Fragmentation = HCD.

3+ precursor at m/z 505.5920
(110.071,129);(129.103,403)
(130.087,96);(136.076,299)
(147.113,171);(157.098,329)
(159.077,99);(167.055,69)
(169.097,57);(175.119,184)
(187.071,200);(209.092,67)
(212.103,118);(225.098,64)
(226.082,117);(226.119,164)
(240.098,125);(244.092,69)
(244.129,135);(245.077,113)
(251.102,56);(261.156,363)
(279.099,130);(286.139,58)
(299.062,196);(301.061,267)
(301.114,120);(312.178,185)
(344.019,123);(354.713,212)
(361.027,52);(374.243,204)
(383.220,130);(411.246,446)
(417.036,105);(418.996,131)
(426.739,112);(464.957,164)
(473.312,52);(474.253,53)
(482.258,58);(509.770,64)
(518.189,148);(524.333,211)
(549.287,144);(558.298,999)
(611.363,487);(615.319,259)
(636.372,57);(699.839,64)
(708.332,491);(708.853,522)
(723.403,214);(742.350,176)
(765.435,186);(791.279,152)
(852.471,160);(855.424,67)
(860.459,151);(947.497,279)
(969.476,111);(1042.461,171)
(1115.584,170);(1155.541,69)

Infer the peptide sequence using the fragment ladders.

Precursor m/z 505.5920, charge 3+, neutral mass 1513.754 Da.

y series, reading in from the C-terminus, initial value water plus a proton (19.018):
y1 147.113: +128.095 = K
y2 261.156: +114.043 = N
y3 374.243: +113.087 = L/I
y4 473.312: +99.069 = V
y5 636.372: +163.060 = Y
y6 723.403: +87.031 = S
y7 860.459: +137.056 = H
y8 947.497: +87.038 = S
y10 1115.584: +168.087 = perhaps A + P (order unknown)
Whole peptide (MH+) minus the last y ion: 399.18 = a gap that this step does not resolve

b-ion ladder, read starting at the N-terminus, from a single proton (1.007):
b(n) 157.098: +156.091 = perhaps R, or G + V (order unknown)
b(n) 286.139: +129.041 = E
b(n) 1042.461: +756.322 = a gap that this step does not resolve

Across the two ladders, b 286.139 to the complement of y 1115.584: 114.05 = N

These singly charged ions give only part of the sequence: <156.091>EN<168.087>SHSYVLNK. Each L may be isoleucine.

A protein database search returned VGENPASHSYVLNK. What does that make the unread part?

156.091 = VG (calculated 156.090)
168.087 = PA (calculated 168.090)
Whole peptide: calculated 1513.753 Da, measured 1513.754.

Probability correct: 99%
Explained peaks: 558.30 is y10^2; 129.10 is a2; 261.16 is y2; 157.10 is b2; 136.08 is imm Y; 947.50 is y8; 615.32 is y11^2; 723.40 is y6; 374.24 is y3; 187.07 is internal GE; 147.11 is y1; 1042.46 is b10; 1115.58 is y10; 860.46 is y7; 549.29 is y10-H2O^2; 244.13 is y2-NH3; 110.07 is imm H; 301.11 is internal GEN; 212.10 is internal NP; 226.08 is internal EN-H2O; 159.08 is internal AS; 130.09 is y1-NH3; 244.09 is internal EN; 699.84 is y13-NH3^2; 509.77 is y9^2; 225.10 is internal SH; 286.14 is b3; 169.10 is internal PA; 636.37 is y5; 251.10 is internal SY; 474.25 is y8^2; 473.31 is y4